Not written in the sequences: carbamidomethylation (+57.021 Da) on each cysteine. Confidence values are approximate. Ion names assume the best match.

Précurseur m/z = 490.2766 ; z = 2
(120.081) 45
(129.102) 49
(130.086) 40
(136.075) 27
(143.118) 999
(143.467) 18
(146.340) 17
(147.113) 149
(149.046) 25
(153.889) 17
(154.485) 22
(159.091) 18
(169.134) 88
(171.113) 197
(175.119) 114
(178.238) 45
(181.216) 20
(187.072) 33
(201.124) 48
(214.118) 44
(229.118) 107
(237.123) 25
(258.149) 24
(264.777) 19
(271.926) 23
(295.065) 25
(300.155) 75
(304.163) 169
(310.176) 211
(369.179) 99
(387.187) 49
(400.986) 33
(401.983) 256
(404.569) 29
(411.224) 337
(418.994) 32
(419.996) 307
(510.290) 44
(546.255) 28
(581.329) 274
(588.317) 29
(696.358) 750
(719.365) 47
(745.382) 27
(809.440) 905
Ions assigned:
y1 +K: 147.113
y2 +Y: 310.176
y3 +T: 411.224
y4 +V: 510.290
y5 +A: 581.329
y6 +D: 696.358
y7 +I: 809.440
b2 +GI: 171.113
y1-H2O: 129.102
y1-NH3: 130.086
a2: 143.118
DA internal: 187.072
VT internal: 201.124
ID internal: 229.118
IDA internal: 300.155
DAVT internal: 387.187
imm(Y): 136.075
Proposed peptide: GIIDAVTYK
Reliability: 99%
Modified residues: none | Chemical formula: C45H74N10O14 | Precursor error: +0.1 ppm | Bonds covered: 7 of 8 | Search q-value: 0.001 | From protein: Uncharacterized protein LOC113494126 isoform X1 (LOC113494126, A0A7E5VIJ3) | Protein positions: 2602-2610

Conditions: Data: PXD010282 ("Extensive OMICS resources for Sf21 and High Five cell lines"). Species in the dataset: Spodoptera frugiperda and Trichoplusia ni. Recorded for this sample: strain: High Five; material: cells; extract: tryptic peptides, high pH reversed-phase prefractionated; method: MaxQuant Andromeda peak list, HCD FTMS. Protease for the digest: trypsin. Note that fragments of known charge are reported as if singly charged.